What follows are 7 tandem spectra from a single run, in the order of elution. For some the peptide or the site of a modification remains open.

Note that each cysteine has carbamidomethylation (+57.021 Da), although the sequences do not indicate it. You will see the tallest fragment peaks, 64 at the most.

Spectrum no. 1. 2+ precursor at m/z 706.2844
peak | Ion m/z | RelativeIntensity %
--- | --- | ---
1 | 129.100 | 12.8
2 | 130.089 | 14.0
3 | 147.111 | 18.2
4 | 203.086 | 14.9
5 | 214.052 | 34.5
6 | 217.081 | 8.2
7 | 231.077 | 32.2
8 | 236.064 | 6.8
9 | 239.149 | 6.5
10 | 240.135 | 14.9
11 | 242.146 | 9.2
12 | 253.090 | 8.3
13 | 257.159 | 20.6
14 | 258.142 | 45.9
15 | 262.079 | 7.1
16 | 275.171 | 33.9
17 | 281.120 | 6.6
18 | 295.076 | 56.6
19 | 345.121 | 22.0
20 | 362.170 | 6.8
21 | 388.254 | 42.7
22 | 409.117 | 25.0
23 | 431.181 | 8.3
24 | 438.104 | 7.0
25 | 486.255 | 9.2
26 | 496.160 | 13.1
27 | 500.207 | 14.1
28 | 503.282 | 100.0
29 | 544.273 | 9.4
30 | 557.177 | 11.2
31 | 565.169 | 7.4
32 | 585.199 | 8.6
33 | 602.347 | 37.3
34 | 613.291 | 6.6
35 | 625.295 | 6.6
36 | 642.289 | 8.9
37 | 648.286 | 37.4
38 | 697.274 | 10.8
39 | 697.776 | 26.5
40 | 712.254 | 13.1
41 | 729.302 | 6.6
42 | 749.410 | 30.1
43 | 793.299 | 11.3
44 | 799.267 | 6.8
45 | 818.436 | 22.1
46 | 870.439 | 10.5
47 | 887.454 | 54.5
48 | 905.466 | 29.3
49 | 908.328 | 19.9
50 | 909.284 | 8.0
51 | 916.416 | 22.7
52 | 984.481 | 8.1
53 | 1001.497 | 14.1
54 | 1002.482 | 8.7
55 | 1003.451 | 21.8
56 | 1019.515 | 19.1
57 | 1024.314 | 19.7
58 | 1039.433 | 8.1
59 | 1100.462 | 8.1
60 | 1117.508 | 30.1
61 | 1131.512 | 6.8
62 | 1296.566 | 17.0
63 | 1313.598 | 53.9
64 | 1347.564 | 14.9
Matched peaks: 147.111 y1; 257.159 y2-H2O; 258.142 y2-NH3; 275.171 y2; 388.254 y3; 697.274 precursor-H2O^2; 697.776 precursor-NH3^2; 1024.314 b8; 1039.433 b9-H3PO4
Best candidate: FENYGDS[Phospho]MLQK
Probability correct: 25%

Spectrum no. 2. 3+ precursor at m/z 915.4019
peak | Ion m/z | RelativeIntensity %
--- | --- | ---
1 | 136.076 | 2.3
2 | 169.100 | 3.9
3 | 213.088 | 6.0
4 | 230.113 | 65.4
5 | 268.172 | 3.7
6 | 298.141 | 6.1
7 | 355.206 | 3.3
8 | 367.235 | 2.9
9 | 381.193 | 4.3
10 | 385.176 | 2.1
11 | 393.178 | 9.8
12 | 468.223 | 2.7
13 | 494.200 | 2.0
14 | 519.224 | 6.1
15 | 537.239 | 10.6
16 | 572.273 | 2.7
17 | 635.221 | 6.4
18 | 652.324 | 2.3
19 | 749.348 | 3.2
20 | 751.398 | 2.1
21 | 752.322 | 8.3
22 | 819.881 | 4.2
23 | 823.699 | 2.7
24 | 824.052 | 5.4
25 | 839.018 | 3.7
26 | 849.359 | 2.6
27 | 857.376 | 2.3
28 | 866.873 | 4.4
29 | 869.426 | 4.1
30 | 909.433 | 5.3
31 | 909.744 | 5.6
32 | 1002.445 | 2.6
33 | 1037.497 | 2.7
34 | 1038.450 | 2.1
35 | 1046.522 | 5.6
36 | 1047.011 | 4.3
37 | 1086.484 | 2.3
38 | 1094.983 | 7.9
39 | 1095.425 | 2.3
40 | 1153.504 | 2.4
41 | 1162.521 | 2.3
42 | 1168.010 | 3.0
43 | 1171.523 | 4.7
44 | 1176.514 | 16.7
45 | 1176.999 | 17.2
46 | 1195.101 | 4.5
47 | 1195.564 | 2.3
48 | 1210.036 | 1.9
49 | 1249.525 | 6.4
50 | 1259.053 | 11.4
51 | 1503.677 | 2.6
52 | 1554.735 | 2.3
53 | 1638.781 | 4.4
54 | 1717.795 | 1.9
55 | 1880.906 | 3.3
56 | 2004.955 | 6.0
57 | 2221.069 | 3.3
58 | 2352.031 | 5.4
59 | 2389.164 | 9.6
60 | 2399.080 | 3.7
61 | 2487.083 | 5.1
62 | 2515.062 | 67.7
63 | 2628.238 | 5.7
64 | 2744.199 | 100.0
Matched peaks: 136.076 imm(Y); 213.088 y2-NH3; 230.113 y2; 381.193 b4; 393.178 y3; 468.223 b5; 537.239 b6-H3PO4; 635.221 b6; 752.322 b14^2; 1002.445 b20^2; 1086.484 b22-NH3^2; 1094.983 b22^2; 1168.010 b23-NH3^2; 1176.514 b23^2; 1249.525 b24-NH3^2; 2352.031 b23; 2487.083 a24; 2515.062 b24; 2744.199 precursor
Best candidate: TAAHSS[Phospho]PPRGPSYNPSTGGTANYYPN
Probability correct: 70%
Other possibilities: TAAHSSPPRGPSY[Phospho]NPSTGGTANYYPN (15%)
Too few site-determining ions to place the modification firmly.

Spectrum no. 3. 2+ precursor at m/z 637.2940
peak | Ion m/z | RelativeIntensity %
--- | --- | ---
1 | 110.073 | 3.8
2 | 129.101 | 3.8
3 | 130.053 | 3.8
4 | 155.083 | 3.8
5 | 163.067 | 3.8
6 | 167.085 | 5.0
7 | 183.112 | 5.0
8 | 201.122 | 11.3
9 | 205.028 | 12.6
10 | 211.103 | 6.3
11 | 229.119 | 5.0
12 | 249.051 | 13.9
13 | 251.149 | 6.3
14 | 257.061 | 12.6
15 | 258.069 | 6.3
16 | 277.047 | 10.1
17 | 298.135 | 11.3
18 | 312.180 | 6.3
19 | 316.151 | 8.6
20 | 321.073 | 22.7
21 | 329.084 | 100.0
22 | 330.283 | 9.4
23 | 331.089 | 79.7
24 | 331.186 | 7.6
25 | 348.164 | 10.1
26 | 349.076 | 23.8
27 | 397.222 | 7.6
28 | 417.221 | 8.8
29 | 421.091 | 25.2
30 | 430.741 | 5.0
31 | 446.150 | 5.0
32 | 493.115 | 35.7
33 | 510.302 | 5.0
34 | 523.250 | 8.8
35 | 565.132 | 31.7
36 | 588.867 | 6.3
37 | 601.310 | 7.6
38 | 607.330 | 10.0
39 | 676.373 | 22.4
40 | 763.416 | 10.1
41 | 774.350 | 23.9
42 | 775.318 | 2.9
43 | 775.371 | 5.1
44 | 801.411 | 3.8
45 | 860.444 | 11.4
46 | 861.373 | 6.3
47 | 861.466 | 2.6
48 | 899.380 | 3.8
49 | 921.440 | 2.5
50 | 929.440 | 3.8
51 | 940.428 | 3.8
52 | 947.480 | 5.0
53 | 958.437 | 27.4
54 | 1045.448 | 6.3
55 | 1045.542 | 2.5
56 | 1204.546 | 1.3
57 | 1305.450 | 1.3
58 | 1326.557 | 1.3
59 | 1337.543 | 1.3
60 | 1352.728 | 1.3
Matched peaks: 110.073 imm(H); 201.122 a2; 229.119 b2; 298.135 b3-H2O; 316.151 b3; 397.222 y3; 430.741 y8-H3PO4^2; 510.302 y4; 523.250 y9^2; 676.373 y6-H3PO4; 763.416 y7-H3PO4; 774.350 y6; 861.373 y7; 940.428 y8-H2O; 947.480 y9-H3PO4; 958.437 y8
Best candidate: EVSPSPS[Phospho]LHIQ
Probability correct: 98%
Mods: phosphorylation on S7 | Theoretical neutral mass: 1272.5751 Da | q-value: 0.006 | Cleavage: one end was not made by the enzyme

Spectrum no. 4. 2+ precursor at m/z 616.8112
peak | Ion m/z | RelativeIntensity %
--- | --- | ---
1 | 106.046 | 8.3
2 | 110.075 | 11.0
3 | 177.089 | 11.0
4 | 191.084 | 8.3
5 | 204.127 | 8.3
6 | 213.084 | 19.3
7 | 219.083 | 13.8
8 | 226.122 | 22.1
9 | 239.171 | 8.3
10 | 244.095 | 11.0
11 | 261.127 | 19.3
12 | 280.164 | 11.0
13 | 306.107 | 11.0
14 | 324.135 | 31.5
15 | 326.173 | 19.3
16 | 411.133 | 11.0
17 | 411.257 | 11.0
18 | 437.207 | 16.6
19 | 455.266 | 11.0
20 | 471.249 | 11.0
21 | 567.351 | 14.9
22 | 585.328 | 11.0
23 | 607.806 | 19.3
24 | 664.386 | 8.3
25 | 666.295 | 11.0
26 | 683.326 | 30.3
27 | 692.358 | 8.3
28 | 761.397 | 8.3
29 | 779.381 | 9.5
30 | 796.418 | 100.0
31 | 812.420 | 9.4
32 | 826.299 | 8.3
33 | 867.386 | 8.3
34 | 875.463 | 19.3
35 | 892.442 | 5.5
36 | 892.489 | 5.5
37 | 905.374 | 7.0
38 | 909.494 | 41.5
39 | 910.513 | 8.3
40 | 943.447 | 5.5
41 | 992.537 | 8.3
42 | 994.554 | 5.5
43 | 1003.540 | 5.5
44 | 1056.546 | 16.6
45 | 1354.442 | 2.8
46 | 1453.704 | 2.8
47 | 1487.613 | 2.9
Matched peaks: 177.089 y2; 261.127 int LM[Oxidation]; 306.107 y3-H2O; 326.173 int PDL; 437.207 y4; 607.806 precursor-H2O^2; 683.326 b6; 779.381 b7-NH3; 796.418 b7; 875.463 y8; 892.489 b8-NH3; 909.494 b8; 992.537 b9-CH4SO; 1003.540 y9; 1056.546 b9
Best candidate: DNKPDLILM[Oxidation]AS
Probability correct: 98%
Mods: oxidation on M9 | Theoretical neutral mass: 1231.6118 Da | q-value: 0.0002 | Cleavage: one end was not made by the enzyme

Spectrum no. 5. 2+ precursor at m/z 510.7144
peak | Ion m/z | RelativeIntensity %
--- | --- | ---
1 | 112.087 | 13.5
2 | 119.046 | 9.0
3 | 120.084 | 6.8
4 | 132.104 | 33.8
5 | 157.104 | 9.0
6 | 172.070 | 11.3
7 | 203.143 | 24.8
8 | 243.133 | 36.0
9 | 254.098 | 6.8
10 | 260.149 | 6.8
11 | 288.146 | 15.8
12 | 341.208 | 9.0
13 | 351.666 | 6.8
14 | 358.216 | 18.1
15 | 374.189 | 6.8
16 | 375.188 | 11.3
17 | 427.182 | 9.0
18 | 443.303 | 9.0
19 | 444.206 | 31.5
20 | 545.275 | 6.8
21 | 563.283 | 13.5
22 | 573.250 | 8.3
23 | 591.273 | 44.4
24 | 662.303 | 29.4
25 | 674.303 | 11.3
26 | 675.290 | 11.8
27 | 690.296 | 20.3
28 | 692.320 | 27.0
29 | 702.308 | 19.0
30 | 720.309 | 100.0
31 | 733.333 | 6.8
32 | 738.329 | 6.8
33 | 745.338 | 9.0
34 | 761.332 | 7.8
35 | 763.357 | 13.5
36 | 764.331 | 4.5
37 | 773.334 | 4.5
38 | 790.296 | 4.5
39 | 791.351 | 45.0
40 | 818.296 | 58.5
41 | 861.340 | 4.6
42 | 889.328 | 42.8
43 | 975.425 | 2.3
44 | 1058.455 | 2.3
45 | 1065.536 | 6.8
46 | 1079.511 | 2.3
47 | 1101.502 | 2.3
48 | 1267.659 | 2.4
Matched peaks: 120.084 imm(F); 132.104 y1; 203.143 y2; 260.149 a2; 288.146 b2; 375.188 b3; 444.206 b4-H3PO4; 591.273 b5-H3PO4; 720.309 b6-H3PO4; 791.351 b7-H3PO4; 818.296 b6; 861.340 a7; 889.328 b7
Best candidate: RMSS[Phospho]FEAL
Probability correct: 95%
Mods: phosphorylation on S4 | Theoretical neutral mass: 1019.4147 Da | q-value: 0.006 | Cleavage: one end was not made by the enzyme

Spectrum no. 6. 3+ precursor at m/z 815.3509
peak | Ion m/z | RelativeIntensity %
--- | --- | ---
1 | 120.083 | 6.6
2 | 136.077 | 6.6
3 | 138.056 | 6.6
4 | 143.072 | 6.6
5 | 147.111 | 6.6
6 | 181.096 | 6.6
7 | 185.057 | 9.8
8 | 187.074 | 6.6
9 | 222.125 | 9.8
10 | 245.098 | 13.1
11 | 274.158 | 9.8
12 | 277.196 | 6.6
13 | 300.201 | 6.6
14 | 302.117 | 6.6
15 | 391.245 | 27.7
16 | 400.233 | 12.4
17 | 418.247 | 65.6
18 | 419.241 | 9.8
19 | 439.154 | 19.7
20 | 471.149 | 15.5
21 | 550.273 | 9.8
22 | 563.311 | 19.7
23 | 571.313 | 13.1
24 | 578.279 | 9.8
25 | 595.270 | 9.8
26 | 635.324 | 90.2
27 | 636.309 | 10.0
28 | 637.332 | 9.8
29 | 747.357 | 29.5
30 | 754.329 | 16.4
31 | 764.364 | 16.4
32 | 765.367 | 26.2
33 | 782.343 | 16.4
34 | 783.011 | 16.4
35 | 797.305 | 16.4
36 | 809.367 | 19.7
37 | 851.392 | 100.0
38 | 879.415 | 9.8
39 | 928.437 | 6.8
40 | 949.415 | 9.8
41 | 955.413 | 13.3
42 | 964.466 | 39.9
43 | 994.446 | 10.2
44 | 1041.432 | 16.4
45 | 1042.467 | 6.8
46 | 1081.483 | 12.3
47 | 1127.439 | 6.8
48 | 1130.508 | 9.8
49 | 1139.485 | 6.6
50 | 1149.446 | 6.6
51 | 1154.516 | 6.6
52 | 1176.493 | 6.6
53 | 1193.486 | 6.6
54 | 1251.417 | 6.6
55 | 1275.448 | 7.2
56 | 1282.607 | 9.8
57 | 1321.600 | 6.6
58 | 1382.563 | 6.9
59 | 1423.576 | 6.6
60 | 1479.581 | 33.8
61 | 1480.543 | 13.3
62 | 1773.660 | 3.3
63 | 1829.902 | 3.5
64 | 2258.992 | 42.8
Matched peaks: 120.083 imm(F); 147.111 y1; 439.154 b4; 595.270 y11-H2O^2; 635.324 y5; 764.364 y6; 765.367 b8-H3PO4; 782.343 y16-NH3^2; 851.392 y7; 964.466 y8; 994.446 y20-NH3^2; 1081.483 b12-H3PO4; 1193.486 y23^2; 1321.600 y13; 1479.581 b16
Best candidate: GITS[Phospho]PPTEDSGGGGGELSEPM[Oxidation]PFK via the M+1 peak
Probability correct: 75%
Other possibilities: GIT[Phospho]SPPTEDSGGGGGELSEPM[Oxidation]PFK via the M+1 peak (10%)
Too few site-determining ions to place the modification firmly.

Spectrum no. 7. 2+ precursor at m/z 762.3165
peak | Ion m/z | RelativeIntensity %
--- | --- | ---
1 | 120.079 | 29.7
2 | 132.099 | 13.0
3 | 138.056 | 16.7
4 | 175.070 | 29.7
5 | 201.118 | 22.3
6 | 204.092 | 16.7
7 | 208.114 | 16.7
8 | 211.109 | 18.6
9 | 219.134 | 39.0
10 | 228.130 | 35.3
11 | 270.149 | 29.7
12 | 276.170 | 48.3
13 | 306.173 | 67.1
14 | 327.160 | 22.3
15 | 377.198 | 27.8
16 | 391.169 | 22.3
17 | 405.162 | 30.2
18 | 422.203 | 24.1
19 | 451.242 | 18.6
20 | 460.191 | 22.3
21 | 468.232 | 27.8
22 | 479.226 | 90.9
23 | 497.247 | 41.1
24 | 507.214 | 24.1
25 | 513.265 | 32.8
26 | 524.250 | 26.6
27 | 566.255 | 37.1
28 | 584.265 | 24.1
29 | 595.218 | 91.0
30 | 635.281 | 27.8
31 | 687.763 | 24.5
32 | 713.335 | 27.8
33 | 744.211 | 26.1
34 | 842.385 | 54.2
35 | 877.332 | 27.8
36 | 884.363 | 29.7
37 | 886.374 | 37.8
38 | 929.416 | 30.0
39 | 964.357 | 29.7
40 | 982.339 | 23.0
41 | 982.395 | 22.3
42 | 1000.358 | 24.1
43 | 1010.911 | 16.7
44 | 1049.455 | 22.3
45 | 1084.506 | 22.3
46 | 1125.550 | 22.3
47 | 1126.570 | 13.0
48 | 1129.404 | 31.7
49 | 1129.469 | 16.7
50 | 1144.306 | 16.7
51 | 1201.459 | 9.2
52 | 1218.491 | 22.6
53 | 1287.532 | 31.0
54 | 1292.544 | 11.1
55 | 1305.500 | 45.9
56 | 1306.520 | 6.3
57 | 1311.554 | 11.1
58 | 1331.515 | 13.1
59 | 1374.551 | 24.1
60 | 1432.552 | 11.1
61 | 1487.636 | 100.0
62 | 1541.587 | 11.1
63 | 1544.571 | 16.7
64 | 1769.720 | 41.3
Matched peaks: 120.079 imm(F); 219.134 y2; 377.198 y4; 584.265 b7-H3PO4; 595.218 b6; 713.335 precursor-H3PO4^2; 842.385 y9; 929.416 y10; 982.339 b11-H2O; 1000.358 b11; 1049.455 b12-H3PO4; 1125.550 y12; 1129.404 b12-H2O; 1218.491 b13; 1292.544 y13; 1305.500 b14
Best candidate: SGSS[Phospho]PVSSGSSFASSL
Probability correct: 80%
Other possibilities: SGS[Phospho]SPVSSGSSFASSL (10%); S[Phospho]GSSPVSSGSSFASSL (10%)
Too few site-determining ions to place the modification firmly.

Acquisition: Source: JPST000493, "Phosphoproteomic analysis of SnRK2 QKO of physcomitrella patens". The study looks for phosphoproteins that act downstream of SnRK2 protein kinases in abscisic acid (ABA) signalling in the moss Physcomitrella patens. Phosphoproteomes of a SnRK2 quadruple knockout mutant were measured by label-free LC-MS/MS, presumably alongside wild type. Sample conditions: organism: Physcomitrella patens. The proteins had been digested by trypsin. What were the spectra measured on? TripleTOF 5600.